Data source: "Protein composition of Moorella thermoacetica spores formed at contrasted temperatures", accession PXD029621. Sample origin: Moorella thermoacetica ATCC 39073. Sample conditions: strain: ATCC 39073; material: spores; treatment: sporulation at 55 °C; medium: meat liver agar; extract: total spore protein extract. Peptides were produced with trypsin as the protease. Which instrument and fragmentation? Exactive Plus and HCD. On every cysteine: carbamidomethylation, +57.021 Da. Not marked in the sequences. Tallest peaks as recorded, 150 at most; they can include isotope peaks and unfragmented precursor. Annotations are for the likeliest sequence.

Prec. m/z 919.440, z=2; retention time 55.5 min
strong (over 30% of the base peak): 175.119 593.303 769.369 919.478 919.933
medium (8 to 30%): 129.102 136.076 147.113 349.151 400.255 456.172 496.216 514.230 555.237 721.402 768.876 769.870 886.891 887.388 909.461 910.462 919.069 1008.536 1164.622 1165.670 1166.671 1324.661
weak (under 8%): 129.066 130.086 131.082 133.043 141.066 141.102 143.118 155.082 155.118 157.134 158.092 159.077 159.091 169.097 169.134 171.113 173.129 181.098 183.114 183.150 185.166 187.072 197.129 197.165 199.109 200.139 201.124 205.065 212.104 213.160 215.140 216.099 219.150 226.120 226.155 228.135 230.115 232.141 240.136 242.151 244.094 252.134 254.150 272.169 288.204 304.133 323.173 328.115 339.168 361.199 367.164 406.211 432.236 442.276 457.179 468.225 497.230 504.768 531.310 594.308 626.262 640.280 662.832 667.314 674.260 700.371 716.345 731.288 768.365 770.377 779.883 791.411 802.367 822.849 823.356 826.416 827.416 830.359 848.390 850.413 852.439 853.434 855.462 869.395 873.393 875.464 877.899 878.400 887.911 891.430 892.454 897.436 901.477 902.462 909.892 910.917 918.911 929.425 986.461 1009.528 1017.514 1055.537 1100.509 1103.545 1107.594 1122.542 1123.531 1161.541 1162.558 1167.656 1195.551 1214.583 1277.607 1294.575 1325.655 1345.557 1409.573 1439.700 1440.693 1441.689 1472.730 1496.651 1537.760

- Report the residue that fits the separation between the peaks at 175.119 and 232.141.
  The match is glycine (G): gap 57.022, residue mass 57.021.

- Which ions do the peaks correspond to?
  175.12 [y1 +R] | 232.14 [y2 +G] | 593.30 [y5 +PTY] | 721.40 [y6 +K] | 852.44 [y7 +M] | 909.46 [y8 +G] | 1008.54 [y9 +V] | 504.77 [y9++] | 1107.59 [y10 +V] | 1164.62 [y11 +G] | 1324.66 [y12 +C] | 662.83 [y12++] | 779.88 [y14++ +SF] | 367.16 [b4] | 514.23 [b5 +F] | 674.26 [b6 +C] | 731.29 [b7 +G] | 830.36 [b8 +V] | 929.43 [b9 +V] | 986.46 [b10 +G] | 158.09 [y1-NH3] | 892.45 [y8-NH3] | 349.15 [b4-H2O] | 496.22 [b5-H2O] | 181.10 [a2] | 252.13 [a3] | 339.17 [a4] | 910.92 [p-NH3++] | 133.04 [Imm-C(cam)] | 136.08 [Imm-Y] | 594.31 [y5 iso1] | 910.46 [y8 iso1] | 1325.66 [y12 iso1]

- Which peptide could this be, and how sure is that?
  #1 [-17.0265]-QPASFCGVVGMKPTYGR [99%]